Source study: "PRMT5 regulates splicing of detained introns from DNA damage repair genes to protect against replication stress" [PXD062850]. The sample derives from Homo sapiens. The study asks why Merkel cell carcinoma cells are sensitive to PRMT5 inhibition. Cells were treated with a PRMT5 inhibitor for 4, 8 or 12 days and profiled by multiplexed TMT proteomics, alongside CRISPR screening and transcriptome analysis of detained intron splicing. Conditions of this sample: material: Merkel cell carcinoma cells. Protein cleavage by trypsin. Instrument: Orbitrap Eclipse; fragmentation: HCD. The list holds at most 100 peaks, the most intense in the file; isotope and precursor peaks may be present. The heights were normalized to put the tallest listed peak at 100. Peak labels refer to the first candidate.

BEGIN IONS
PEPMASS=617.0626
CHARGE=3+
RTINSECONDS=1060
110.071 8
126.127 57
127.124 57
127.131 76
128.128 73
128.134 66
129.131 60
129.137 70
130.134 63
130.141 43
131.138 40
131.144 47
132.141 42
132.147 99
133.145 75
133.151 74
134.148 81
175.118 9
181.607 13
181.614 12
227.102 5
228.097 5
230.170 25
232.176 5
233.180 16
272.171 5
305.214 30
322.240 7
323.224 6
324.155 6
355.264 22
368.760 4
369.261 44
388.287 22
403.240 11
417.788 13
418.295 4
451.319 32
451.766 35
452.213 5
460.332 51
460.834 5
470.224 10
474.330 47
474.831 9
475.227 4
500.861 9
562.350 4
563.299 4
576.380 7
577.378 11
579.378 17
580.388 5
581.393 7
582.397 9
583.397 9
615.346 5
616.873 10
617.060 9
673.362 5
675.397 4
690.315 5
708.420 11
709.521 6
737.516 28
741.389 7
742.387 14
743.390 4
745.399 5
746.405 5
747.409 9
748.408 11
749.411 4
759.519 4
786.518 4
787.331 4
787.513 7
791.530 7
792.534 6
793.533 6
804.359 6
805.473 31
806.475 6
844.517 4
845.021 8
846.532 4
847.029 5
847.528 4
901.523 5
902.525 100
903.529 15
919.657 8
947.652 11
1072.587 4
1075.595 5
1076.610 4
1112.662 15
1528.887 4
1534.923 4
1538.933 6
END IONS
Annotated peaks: 451.319 is y1; 579.378 is y2; 708.420 is y3; 805.473 is y4; 403.240 is y4 2+; 902.525 is y5; 451.766 is y5 2+; 1112.662 is y7; 737.516 is b1; 369.261 is b1 2+; 417.788 is b2 2+; 947.652 is b3; 474.330 is b3 2+; 562.350 is y2-NH3; 709.521 is a1; 919.657 is a3; 617.060 is parent 3+; 227.102 is int(PE); 324.155 is int(PPE); 452.213 is int(PPEQ); 305.214 is cleaved tag; 126.127 is reporter ion; 127.124 is reporter ion; 127.131 is reporter ion; 128.128 is reporter ion; 128.134 is reporter ion; 129.131 is reporter ion; 129.137 is reporter ion; 130.134 is reporter ion; 130.141 is reporter ion; 131.138 is reporter ion; 131.144 is reporter ion; 132.141 is reporter ion; 132.147 is reporter ion; 133.145 is reporter ion; 133.151 is reporter ion; 134.148 is reporter ion; 474.831 is b3 2+ isotope; 806.475 is y4 isotope; 903.529 is y5 isotope
Likeliest peptide: [TMTpro]-K[TMTpro]PLPPEQK[TMTpro]
P(correct): 0.99
Modifications: a TMTpro tag on the N-terminus, a TMTpro tag on K1 and a TMTpro tag on K8; Chemical formula: C67[13C]21H148N14[15N]6O21; Monoisotopic mass: 1848.1655 Da; Mass error: +0.3 ppm; Matched intensity: 76%; Bonds covered: 7 of 7; Source protein: Chromobox protein homolog 2 (CBX2, Q14781); Protein's organism: Homo sapiens; Order not shown by the fragments: none